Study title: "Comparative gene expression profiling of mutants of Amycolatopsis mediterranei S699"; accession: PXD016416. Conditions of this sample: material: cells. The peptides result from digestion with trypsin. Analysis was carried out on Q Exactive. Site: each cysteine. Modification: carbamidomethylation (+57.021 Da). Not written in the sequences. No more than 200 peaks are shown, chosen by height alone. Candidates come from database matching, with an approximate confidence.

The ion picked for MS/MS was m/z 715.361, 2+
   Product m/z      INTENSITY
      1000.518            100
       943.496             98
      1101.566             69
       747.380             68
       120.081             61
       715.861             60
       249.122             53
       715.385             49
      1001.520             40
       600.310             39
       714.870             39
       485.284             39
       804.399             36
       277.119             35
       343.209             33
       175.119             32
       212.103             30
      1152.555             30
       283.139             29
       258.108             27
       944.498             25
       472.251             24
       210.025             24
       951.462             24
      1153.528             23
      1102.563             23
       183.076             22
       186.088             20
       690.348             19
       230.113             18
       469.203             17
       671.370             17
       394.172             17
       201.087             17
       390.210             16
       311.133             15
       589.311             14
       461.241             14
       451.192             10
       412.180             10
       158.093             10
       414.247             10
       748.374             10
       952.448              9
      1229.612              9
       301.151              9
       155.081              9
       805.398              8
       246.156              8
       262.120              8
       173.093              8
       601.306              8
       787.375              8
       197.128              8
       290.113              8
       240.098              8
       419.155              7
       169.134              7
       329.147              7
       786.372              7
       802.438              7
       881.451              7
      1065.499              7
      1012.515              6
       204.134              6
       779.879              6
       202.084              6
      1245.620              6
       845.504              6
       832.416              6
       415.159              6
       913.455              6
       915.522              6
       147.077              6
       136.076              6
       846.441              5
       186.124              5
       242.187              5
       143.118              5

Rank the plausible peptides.
EAGATGPVFDAAPAR
Posterior probability: 99%
Lower-ranked matches: n/a

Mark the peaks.
120.081 is imm F; 155.081 is GP internal; 158.093 is y1-NH3; 169.134 is PV-CO internal; 173.093 is a2; 175.119 is y1; 183.076 is b2-H2O; 197.128 is PV internal; 201.087 is b2; 230.113 is a3; 240.098 is b3-H2O; 246.156 is y2; 258.108 is b3; 301.151 is a4; 311.133 is b4-H2O; 329.147 is b4; 343.209 is y3; 412.180 is b5-H2O; 414.247 is y4; 469.203 is b6-H2O; 472.251 is y9^2+; 485.284 is y5; 600.310 is y6; 747.380 is y7; 846.441 is y8; 943.496 is y9; 944.498 is y9 13C; 1000.518 is y10; 1001.520 is y10 13C; 1101.566 is y11; 1102.563 is y11 13C; 1229.612 is y13
Probably mixed in: FESNFNTQATNR, charge 2, m/z 714.83; its peaks: 277.119 is b2; 390.210 is y3; 690.348 is y6; 804.399 is y7; 951.462 is y8; 1065.499 is y9